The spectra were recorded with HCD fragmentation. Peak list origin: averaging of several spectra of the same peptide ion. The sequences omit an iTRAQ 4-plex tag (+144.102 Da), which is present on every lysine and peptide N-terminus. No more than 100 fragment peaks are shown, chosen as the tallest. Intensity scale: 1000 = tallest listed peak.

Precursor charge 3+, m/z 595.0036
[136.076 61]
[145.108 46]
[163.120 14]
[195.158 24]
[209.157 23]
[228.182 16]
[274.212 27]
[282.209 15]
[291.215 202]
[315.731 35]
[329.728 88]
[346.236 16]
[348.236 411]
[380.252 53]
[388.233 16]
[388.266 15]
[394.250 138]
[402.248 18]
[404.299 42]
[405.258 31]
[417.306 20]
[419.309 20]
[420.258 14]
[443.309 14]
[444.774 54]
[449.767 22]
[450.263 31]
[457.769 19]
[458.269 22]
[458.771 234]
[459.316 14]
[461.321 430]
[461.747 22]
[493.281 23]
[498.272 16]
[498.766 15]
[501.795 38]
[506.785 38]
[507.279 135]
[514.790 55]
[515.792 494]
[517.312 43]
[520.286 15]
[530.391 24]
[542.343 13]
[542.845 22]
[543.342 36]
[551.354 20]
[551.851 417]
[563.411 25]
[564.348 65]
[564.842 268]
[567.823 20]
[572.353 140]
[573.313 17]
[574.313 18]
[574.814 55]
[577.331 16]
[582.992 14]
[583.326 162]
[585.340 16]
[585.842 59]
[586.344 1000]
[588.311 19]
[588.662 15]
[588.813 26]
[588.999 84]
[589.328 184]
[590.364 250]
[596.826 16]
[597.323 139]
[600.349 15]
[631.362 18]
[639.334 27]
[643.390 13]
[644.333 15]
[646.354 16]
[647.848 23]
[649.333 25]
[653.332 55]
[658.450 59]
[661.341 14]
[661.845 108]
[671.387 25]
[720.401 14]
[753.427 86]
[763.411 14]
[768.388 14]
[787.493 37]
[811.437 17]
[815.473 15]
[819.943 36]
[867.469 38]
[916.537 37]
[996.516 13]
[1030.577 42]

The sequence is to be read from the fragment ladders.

The precursor m/z of 595.0036 at charge 3+ translates to a neutral mass of 1781.989 Da.

y ions read from the C-terminal end; the starting point is water plus a proton (19.018):
y1 291.215: +272.197 = K(+144.10)
y2 348.236: +57.021 = G
y3 461.321: +113.085 = L/I
y4 590.364: +129.043 = E
y5 753.427: +163.063 = Y
y6 867.469: +114.042 = N
y7 996.516: +129.047 = E
Last y ion to MH+: 786.48 = a gap of unknown composition

b ions read from the N-terminal end; the starting point is a proton (1.007):
b1 417.306: +416.299 = K(+144.10) with the terminal +144.10
b2 530.391: +113.085 = L/I
b3 658.450: +128.059 = Q
b4 787.493: +129.043 = E
b5 916.537: +129.044 = E
b6 1030.577: +114.040 = N

This spectrum was matched to KLQEENYELGK, which has a computed mass of 1781.989 Da. The steps do not tell L from I, so the letters chosen there are not shown by the ladders.

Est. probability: 0.99
Identified fragments: y1 = 291.22 | y2 = 348.24 | y3 = 461.32 | y4 = 590.36 | y5 = 753.43 | y6 = 867.47 | y7 = 996.52 | b1 = 417.31 | b1^2+ = 209.16 | b2 = 530.39 | b3 = 658.45 | b3^2+ = 329.73 | b4 = 787.49 | b4^2+ = 394.25 | b5 = 916.54 | b5^2+ = 458.77 | b6 = 1030.58 | b6^2+ = 515.79 | b7^2+ = 597.32 | b8^2+ = 661.85 | y3-H2O = 443.31 | y4-H2O = 572.35 | b5-H2O^2+ = 449.77 | b6-H2O^2+ = 506.79 | b6-NH3^2+ = 507.28 | b7-NH3^2+ = 588.81 | b8-NH3^2+ = 653.33 | precursor-H2O^3+ = 589.00 | precursor-NH3^3+ = 589.33 | Y immonium = 136.08 | whole tag = 145.11